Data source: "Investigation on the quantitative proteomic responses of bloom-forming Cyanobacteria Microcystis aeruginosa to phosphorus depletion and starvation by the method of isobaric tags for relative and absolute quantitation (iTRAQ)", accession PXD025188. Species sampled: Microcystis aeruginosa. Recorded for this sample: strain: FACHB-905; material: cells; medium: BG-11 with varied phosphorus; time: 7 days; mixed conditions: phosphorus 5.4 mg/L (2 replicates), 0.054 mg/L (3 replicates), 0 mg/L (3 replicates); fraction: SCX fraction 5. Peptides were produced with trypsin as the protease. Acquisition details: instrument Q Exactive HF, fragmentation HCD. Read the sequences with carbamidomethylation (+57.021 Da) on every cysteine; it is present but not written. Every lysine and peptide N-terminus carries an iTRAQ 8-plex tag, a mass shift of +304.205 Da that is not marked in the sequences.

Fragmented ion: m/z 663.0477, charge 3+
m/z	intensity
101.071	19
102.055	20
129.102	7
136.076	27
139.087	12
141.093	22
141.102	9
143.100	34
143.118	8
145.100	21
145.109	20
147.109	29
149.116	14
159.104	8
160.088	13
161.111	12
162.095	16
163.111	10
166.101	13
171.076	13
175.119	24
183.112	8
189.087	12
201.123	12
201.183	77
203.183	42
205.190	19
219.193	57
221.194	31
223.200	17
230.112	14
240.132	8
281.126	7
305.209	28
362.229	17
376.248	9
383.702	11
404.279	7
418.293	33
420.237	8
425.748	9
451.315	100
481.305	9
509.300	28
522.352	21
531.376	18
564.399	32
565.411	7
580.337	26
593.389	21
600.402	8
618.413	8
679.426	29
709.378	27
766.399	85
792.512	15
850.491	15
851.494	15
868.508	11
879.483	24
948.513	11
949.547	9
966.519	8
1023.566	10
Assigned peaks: 451.315 y(1) +K, 564.399 y(2) +L, 679.426 y(3) +D, 792.512 y(4) +L, 362.229 b(1) +G, 509.300 b(2) +F, 580.337 b(3) +A, 709.378 b(4) +E, 766.399 b(5) +G, 879.483 b(6) +I, 966.519 b(7) +S, 481.305 a(2), 851.494 a(6), 101.071 immonium Q, 102.055 immonium E, 305.209 intact tag
Suggested sequence: GFAEGISTQLDLK
Posterior probability: 99%
Modifications: only the fixed ones | Calculated monoisotopic mass: 1986.1247 Da | Share of listed intensity explained: 37% | Cleavages seen: 11 of 12 | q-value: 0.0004 | Protein match: DUF2993 domain-containing protein (MAE_07750, B0JQD8) | Position in protein: 222-234 | Residues whose order the peaks leave open: T8-Q9